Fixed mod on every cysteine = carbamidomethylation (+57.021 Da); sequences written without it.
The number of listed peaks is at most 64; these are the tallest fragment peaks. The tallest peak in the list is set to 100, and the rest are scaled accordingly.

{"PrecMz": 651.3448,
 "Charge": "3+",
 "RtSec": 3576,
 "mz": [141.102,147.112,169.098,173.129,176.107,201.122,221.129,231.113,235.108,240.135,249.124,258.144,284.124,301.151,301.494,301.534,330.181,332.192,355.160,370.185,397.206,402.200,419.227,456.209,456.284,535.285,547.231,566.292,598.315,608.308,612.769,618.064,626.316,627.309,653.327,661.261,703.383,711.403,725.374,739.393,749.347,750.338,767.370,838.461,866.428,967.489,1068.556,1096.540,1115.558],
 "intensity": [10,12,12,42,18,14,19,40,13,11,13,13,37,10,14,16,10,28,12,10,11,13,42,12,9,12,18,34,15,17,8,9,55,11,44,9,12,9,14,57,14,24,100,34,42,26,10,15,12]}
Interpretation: LPADATGLVFTVNSFSGQK - 99%
Elemental formula: C88H138N22O28
Theoretical neutral mass: 1951.0051 Da
Precursor mass error: +3.8 ppm
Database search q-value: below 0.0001
Source protein: TerD family protein (OGH68_08220, A0ABY6I3K0)
Position in protein: 310-328
Organism: Streptomyces peucetius
Order not fixed by the main ion series: L1-D4, A5-G7, G17-Q18
Matched peaks:
y_7	767.370
b_8	739.393
b_7	626.316
y_6	653.327
int. TV-CO	173.129
y_4	419.227
y_8	866.428
int. FT-H2O	231.113
int. PAD	284.124
b_9	838.461
y_5	566.292
y_3	332.192
y_9	967.489
y_7-NH3	750.338
int. FT-CO	221.129
b_7-H2O	608.308
y_11-H2O++	598.315
y_10-H2O	1096.540
y_7-H2O	749.347
int. TV	201.122
int. FT	249.124
y_2-NH3	258.144
y_4-NH3	402.200
int. SF	235.108
int. PADA	355.160
y_1	147.112
int. PA	169.098
int. PADAT	456.209
b_4	397.206
b_11-H2O	1068.556
int. VNS	301.151
int. PA-CO	141.102
a_8	711.403

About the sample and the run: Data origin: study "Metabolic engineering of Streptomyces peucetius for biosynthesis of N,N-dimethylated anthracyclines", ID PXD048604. Species sampled: Streptomyces peucetius subsp. caesius. Protein digestion was performed with trypsin. Mass spectrometer Q Exactive HF, fragmentation HCD.